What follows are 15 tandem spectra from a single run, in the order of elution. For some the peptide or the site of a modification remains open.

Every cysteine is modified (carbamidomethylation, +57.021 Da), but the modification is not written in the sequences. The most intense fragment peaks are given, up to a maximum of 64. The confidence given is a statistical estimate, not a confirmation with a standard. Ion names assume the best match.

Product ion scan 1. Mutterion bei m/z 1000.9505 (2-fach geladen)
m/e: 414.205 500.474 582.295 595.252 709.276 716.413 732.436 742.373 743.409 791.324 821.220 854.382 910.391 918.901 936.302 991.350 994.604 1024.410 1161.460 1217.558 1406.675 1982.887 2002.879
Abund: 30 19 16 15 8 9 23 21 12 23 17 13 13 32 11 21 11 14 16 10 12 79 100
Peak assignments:
mz,ion
582.295,y11²⁺
1406.675,y14 +GGE
595.252,b5
1024.410,b10
1161.460,b11 +H
918.901,b18-H2O²⁺
Leading candidate: AEQHEGGEADHVAGHIESK
Match probability: 0.90
Mods: none
Chemical formula: C82H125N27O32
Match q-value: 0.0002

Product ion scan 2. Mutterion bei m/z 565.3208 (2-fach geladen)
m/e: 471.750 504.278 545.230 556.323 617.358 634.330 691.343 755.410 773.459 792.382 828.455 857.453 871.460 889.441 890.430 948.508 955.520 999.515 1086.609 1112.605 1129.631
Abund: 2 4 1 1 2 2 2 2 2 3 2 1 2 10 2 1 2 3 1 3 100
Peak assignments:
mz,ion
504.278,y4
617.358,y5 +I
773.459,y6 +R
755.410,b7
955.520,b9 +TV
871.460,y7-NH3
471.750,y8-NH3²⁺
999.515,y9-NH3
556.323,precursor-H2O²⁺
1129.631,precursor
Leading candidate: LGADRIETVR
Match probability: 0.90
Mods: none
Chemical formula: C47H84N16O16
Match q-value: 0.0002

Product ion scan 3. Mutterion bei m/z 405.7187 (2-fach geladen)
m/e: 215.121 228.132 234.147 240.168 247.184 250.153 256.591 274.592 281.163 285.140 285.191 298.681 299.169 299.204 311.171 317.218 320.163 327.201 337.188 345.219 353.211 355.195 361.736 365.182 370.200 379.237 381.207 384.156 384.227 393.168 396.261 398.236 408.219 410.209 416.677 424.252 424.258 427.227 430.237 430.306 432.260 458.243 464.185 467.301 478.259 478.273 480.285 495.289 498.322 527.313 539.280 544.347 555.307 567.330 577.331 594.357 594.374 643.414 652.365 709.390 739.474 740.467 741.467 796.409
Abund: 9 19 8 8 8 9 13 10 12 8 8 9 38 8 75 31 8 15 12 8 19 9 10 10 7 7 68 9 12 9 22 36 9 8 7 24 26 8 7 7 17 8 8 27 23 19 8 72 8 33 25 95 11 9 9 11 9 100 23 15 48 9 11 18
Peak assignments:
mz,ion
234.147,y2 +SK
381.207,y3 +F
539.280,y5 +SA
652.365,y6 +L
709.390,y7 +G
355.195,y7²⁺
430.237,b5
Leading candidate: TGLSAFSK
Match probability: 0.90
Mods: none
Chemical formula: C36H59N9O12
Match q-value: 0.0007
Further peaks fit a co-eluting peptide: APVNIAVK, charge 2, m/z 406.25; its peaks: y3 317.218, b5 495.289, y5 544.347, y6 643.414, y7 740.467

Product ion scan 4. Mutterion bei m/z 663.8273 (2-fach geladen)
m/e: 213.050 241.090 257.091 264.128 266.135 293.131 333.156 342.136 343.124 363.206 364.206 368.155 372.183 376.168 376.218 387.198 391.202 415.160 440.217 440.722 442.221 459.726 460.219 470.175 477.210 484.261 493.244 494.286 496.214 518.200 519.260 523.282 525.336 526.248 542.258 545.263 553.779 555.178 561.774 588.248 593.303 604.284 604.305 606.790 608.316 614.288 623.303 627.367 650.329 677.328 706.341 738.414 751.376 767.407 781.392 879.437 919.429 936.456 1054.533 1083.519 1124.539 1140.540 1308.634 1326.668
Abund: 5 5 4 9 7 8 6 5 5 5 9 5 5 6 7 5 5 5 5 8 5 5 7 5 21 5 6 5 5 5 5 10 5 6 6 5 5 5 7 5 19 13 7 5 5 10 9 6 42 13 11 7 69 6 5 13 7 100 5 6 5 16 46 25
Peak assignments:
mz,ion
593.303,y5
650.329,y6 +G
751.376,y7 +T
879.437,y8 +Q
440.217,y8²⁺
936.456,y9 +G
1083.519,y10 +F
542.258,y10²⁺
1140.540,y11 +G
614.288,y12²⁺ +S
391.202,b4
677.328,b7 +GQT
919.429,y9-NH3
459.726,y9-H2O²⁺
460.219,y9-NH3²⁺
561.774,y11-H2O²⁺
363.206,a4
333.156,FGQ internal
Leading candidate: VSGFGQTGPYASR
Match probability: 0.99
Mods: none
Chemical formula: C58H87N17O19
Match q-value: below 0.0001

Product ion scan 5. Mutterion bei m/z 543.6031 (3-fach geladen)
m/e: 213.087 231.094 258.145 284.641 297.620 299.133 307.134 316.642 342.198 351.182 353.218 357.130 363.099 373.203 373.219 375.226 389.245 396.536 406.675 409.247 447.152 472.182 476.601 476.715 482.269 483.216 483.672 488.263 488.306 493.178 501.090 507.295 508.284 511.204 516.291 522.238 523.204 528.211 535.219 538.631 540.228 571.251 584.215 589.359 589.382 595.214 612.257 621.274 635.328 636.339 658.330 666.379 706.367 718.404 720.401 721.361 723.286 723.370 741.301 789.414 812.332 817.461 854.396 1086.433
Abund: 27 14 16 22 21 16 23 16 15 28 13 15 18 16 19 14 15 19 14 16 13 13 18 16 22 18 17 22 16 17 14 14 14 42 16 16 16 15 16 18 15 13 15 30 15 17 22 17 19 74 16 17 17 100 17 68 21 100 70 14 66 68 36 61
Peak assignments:
mz,ion
389.245,y3 +IEK
488.306,y4 +V
589.359,y5 +T
718.404,y6 +E
817.461,y7 +V
351.182,b4
511.204,b5 +C
612.257,b6 +T
741.301,b7 +E
812.332,b8 +A
406.675,b8²⁺
571.251,b11²⁺ +VET
258.145,y2-H2O
723.286,b7-H2O
483.216,a5
Leading candidate: AAHACTEAVETVIEK
Match probability: 0.99
Mods: only the fixed ones
Chemical formula: C68H113N19O25S
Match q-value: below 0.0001

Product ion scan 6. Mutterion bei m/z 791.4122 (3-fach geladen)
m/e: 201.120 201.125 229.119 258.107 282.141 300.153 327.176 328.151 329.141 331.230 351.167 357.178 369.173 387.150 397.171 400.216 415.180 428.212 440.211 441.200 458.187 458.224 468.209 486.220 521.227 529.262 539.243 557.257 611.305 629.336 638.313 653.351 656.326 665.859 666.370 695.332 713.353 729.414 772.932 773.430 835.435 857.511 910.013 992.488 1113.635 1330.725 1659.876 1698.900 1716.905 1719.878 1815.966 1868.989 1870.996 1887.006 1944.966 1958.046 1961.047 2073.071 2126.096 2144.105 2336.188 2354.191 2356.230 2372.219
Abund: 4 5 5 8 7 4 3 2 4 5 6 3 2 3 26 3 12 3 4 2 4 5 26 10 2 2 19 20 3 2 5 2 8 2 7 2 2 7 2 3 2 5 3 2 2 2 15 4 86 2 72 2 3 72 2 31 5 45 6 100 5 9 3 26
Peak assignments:
mz,ion
331.230,y3 +ALK
729.414,y7
857.511,y8 +K
1330.725,y12
665.859,y12²⁺
772.932,y14²⁺ +TI
1659.876,y15 +D
1716.905,y16 +G
1815.966,y17 +V
1887.006,y18 +A
1958.046,y19 +A
2073.071,y20 +D
2144.105,y21 +A
229.119,b2 +EV
300.153,b3 +A
415.180,b4 +D
486.220,b5 +A
557.257,b6 +A
656.326,b7 +V
713.353,b8 +G
1698.900,y16-H2O
1868.989,y18-H2O
2126.096,y21-H2O
282.141,b3-H2O
397.171,b4-H2O
468.209,b5-H2O
539.243,b6-H2O
638.313,b7-H2O
695.332,b8-H2O
201.125,a2
458.224,a5
529.262,a6
2372.219,precursor
258.107,ADA internal
357.178,VADA internal
Leading candidate: EVADAAVGDTITDEKKPTAEALK
Match probability: 0.99
Mods: none
Chemical formula: C101H170N26O39
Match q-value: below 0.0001

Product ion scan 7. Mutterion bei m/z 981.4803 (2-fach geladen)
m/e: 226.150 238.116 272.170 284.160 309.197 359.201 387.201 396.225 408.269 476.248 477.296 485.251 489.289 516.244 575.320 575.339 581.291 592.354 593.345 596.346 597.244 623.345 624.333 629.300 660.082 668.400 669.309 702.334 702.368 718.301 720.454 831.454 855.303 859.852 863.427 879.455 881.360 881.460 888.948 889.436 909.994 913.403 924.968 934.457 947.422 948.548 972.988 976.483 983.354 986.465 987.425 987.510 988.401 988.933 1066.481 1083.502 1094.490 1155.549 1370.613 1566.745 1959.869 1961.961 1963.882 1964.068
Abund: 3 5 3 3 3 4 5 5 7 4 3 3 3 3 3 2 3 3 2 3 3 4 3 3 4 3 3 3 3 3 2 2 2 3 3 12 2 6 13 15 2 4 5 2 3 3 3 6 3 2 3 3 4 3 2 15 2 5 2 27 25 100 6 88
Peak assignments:
mz,ion
387.201,y3 +PDR
516.244,y4 +E
986.465,y9
1083.502,y10 +P
1370.613,y13 +SEA
1566.745,y15 +PV
888.948,y17²⁺ +PL
396.225,b4
592.354,b6 +PV
879.455,b9 +SEA
1066.481,y10-NH3
476.248,b5-NH3
575.320,b6-NH3
972.988,precursor-NH3²⁺
1961.961,precursor
284.160,PVS internal
623.345,PLPVSE internal
Leading candidate: NAPLPVSEAPPSTANEPDR
Match probability: 0.90
Mods: none
Chemical formula: C83H132N24O31
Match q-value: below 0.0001

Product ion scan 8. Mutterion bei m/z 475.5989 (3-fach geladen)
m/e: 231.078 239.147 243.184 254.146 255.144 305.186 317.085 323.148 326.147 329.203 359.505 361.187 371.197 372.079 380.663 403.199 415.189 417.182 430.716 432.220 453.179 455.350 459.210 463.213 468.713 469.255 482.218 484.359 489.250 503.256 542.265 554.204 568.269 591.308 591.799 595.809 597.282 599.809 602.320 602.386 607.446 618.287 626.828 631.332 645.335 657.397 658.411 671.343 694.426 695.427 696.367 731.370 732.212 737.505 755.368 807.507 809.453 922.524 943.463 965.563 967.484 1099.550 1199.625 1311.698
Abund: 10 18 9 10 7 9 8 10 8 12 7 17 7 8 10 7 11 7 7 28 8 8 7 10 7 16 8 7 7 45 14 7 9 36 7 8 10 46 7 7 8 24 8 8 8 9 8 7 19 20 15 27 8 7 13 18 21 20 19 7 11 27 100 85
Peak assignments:
mz,ion
361.187,y3 +EGR
432.220,y4 +A
503.256,y5 +A
618.287,y6 +D
731.370,y7 +I
943.463,y9 +PD
1099.550,y10 +R
599.809,y11²⁺ +V
1311.698,y12 +I
694.426,b6
807.507,b7 +I
922.524,b8 +D
415.189,y4-NH3
591.308,y11-NH3²⁺
Leading candidate: LIVRPDIDAAEGR
Match probability: 0.99
Mods: none
Chemical formula: C61H105N19O20
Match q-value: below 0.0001

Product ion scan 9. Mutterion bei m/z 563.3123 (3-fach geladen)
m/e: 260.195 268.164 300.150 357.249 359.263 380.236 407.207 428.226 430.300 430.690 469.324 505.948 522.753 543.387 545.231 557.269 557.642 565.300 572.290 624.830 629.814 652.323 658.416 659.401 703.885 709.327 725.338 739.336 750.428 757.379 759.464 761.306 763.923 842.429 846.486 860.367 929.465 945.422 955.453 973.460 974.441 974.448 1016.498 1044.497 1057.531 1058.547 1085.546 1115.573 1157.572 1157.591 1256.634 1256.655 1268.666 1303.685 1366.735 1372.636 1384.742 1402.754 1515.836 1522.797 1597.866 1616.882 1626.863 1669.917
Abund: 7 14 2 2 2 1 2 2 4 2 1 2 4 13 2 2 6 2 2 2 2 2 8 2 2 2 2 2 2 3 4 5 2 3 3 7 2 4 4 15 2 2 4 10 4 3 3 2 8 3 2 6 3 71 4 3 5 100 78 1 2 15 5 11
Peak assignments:
mz,ion
260.195,y2 +IK
359.263,y3 +V
430.300,y4 +A
543.387,y5 +L
658.416,y6 +D
759.464,y7 +T
380.236,y7²⁺
846.486,y8 +S
1303.685,y12
1402.754,y13 +V
1515.836,y14 +L
505.948,y14³⁺
1616.882,y15 +T
842.429,b8
929.465,b9 +S
629.814,b12²⁺ +TDL
1384.742,y13-H2O
268.164,b3-H2O
557.642,precursor-NH3³⁺
428.226,VGRD internal
Leading candidate: ATLVGRDESTDLAVIK
Match probability: 0.99
Mods: none
Chemical formula: C72H126N20O26
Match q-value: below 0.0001

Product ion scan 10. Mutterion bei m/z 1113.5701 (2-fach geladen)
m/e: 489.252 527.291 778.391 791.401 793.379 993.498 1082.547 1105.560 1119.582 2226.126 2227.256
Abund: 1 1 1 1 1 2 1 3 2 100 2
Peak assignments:
mz,ion
791.401,y6
793.379,b7
2226.126,precursor
Leading candidate: IQTYTADTITLDVDRPEFK
Match probability: 0.60

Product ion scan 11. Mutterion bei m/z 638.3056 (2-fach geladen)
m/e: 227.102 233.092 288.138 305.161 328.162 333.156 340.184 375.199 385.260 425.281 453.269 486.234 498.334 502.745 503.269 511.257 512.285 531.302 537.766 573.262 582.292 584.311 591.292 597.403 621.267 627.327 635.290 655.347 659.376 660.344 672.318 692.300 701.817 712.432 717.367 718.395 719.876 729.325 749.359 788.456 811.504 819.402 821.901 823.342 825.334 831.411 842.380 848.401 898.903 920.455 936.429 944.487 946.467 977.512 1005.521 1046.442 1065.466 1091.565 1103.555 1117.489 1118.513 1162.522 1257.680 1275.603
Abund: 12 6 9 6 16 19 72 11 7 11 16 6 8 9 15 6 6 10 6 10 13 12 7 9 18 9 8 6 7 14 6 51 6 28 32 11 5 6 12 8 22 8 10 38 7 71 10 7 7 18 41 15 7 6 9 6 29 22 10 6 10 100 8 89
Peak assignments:
mz,ion
621.267,y5
692.300,y6 +A
823.342,y7 +M
936.429,y8 +L
1065.466,y9 +E
1162.522,y10 +P
340.184,b3 +LPE
453.269,b4 +L
584.311,b5 +M
655.347,b6 +A
1275.603,precursor
Leading candidate: LPELMAEAMDR
Match probability: 0.99
Mods: none
Chemical formula: C53H90N14O18S2
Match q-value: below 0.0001
Further peaks fit a co-eluting peptide: RPGAPPAATGEVVDVLPLR, charge 3, m/z 639.03; its peaks: y5 597.403, y6 712.432, b8 718.395, y7 811.504

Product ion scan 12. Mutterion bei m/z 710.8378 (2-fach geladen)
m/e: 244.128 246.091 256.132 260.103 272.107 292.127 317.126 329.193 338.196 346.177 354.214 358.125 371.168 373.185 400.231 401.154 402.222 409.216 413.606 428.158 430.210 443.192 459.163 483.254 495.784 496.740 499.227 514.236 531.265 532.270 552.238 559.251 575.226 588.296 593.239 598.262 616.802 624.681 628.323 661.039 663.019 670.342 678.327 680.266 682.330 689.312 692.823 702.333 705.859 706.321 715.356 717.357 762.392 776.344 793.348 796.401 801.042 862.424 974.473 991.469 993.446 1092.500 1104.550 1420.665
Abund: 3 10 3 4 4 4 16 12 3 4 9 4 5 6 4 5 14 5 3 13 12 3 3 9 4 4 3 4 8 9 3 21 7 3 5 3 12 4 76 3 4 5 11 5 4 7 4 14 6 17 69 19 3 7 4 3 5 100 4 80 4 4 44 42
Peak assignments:
mz,ion
329.193,y3 +GPR
400.231,y4 +A
531.265,y5 +M
628.323,y6 +P
715.356,y7 +S
862.424,y8 +F
991.469,y9 +E
1104.550,y10 +L
588.296,y11²⁺ +A
616.802,y12²⁺ +G
682.330,y13²⁺ +M
246.091,b3 +GMG
317.126,b4 +A
430.210,b5 +L
559.251,b6 +E
706.321,b7 +F
793.348,b8 +S
1092.500,b11 +PMA
514.236,y5-NH3
678.327,a7
702.333,precursor-NH3²⁺
1420.665,precursor
Leading candidate: GMGALEFSPMAGPR
Match probability: 0.99
Mods: none
Chemical formula: C61H97N17O18S2
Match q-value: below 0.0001

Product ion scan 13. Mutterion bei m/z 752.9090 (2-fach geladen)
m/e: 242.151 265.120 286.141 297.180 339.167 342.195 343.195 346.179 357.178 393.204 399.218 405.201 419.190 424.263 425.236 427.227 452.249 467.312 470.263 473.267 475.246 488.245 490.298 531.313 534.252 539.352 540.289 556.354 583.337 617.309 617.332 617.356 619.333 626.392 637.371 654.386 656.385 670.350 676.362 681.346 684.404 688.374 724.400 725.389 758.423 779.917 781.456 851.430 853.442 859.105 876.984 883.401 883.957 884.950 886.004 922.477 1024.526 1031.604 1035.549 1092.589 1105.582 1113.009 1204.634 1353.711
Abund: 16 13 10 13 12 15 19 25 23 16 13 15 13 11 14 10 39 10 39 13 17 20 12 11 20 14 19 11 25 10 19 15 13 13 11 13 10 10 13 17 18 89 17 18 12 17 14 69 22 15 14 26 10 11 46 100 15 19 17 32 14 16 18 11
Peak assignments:
mz,ion
851.430,y6
922.477,y7 +A
1035.549,y8 +L
242.151,b2 +LQ
470.263,b4 +VE
583.337,b5 +L
654.386,b6 +A
452.249,b4-H2O
626.392,a6
339.167,QVE-H2O internal
357.178,QVE internal
Leading candidate: LQVELARLDYER
Match probability: 0.90
Mods: none
Chemical formula: C66H109N19O21
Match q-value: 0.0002

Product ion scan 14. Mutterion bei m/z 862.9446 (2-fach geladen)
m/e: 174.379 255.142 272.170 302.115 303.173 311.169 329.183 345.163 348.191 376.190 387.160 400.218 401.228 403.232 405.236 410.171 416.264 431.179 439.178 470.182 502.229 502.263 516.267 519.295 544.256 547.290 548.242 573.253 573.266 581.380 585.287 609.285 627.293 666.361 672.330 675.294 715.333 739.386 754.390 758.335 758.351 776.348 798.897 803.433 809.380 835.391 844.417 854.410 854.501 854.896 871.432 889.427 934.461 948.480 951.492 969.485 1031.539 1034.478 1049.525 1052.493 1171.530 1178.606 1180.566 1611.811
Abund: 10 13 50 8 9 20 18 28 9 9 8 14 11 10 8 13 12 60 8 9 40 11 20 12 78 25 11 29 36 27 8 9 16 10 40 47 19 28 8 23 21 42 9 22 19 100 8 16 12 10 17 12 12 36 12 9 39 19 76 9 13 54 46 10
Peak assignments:
mz,ion
403.232,y4
803.433,y8
1031.539,y10 +DI
516.267,y10²⁺
1178.606,y11 +F
1611.811,y15
329.183,b3 +LSQ
400.218,b4 +A
547.290,b5 +F
809.380,b7 +FD
754.390,y14-NH3²⁺
311.169,b3-H2O
519.295,a5
Leading candidate: LSQAFFDIDTALGQAK
Match probability: 0.99
Mods: none
Chemical formula: C78H121N19O25
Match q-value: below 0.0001
Further peaks fit a co-eluting peptide: SDLDLMTLYVADDPR, charge 2, m/z 862.42; its peaks: y2 272.170, b4 431.179, y4 502.229, y5 573.266, y6 672.330, b7 776.348, y7 835.391, y8 948.480, y9 1049.525, b9 1052.493, y10 1180.566

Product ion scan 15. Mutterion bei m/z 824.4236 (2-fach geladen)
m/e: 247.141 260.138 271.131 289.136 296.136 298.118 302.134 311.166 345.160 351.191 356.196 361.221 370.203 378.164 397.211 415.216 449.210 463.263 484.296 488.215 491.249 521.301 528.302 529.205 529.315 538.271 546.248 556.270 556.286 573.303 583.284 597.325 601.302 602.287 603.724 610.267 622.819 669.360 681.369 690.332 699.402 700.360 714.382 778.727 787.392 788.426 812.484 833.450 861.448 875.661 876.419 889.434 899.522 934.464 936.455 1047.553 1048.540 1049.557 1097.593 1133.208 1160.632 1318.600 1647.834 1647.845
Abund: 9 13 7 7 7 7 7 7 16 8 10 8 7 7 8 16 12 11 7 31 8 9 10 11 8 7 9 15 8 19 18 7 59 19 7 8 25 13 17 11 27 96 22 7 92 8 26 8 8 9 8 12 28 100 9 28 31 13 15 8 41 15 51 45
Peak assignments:
mz,ion
700.360,y6
787.392,y7 +S
934.464,y8 +F
1047.553,y9 +L
1160.632,y10 +I
488.215,b4
601.302,b5 +I
714.382,b6 +L
861.448,b7 +F
583.284,b5-H2O
260.138,a2
573.303,a5
1647.845,precursor
302.134,TAE internal
Leading candidate: WTAEILFSPEALDR
Match probability: 0.90
Mods: none
Chemical formula: C76H114N18O23
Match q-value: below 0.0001

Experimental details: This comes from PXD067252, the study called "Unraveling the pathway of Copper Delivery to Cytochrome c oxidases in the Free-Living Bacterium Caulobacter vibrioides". Taxonomy: Caulobacter vibrioides NA1000. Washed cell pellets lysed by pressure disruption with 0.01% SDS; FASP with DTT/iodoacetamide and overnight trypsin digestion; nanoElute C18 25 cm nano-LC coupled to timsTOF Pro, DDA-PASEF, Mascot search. Sample conditions: strain: NA1000; material: whole cells. Peptides were generated by digestion with trypsin. The spectra were recorded on timsTOF Pro.